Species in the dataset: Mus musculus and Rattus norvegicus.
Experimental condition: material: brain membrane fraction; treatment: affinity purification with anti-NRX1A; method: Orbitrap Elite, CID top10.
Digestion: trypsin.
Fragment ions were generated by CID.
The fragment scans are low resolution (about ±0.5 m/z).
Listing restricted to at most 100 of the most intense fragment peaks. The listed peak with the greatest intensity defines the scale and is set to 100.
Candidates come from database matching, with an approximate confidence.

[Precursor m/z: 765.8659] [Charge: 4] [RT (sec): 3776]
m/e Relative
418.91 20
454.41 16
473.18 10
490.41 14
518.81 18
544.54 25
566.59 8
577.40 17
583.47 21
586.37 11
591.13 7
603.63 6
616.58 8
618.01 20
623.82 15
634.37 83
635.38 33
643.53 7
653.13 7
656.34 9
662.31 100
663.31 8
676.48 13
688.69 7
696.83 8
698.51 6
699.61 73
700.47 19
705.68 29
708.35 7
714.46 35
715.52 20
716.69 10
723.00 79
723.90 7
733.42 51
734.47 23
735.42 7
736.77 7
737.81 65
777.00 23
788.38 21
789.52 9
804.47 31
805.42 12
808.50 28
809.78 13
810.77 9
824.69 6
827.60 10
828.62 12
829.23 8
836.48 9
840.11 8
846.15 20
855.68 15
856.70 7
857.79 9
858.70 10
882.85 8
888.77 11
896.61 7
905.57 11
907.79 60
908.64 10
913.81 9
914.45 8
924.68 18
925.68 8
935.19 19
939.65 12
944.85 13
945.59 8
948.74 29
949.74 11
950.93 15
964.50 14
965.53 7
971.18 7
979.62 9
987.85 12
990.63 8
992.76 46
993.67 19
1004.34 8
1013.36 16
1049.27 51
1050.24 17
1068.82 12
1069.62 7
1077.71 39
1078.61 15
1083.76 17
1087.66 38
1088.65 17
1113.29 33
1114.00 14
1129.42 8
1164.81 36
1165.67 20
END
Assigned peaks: 490.41 is y4, 577.40 is y5 +S, 634.37 is y6 +G, 733.42 is y7 +V, 804.47 is y8 +A, 964.50 is y9 +C(cam), 855.68 is y15 2+, 948.74 is y17 2+ +GE, 1013.36 is y18 2+ +E, 1113.29 is y20 2+ +AE, 473.18 is b4, 586.37 is b5 +L, 699.61 is b6 +I, 836.48 is b7 +H, 418.91 is b7 2+, 907.79 is b8 +A, 454.41 is b8 2+, 583.47 is b10 2+ +EE, 935.19 is b16 2+, 992.76 is b17 2+ +D, 662.31 is b17 3+, 1049.27 is b18 2+ +L, 1129.42 is b19 2+ +C(cam), 1164.81 is b20 2+ +A, 1077.71 is y10 or y19 2+, 635.38 is y6 isotope, 700.47 is b6 isotope, 734.47 is y7 isotope, 805.42 is y8 isotope, 908.64 is b8 isotope, 965.53 is y9 isotope
Candidates, best first:
1) SRNDLIHAEEGEDRFVDLC(cam)AVGSPFAR (99%)
Elemental formula: C130H202N40O44S; Explained intensity: 48%; Cleavages seen: 16 of 26; Taxon: Mus musculus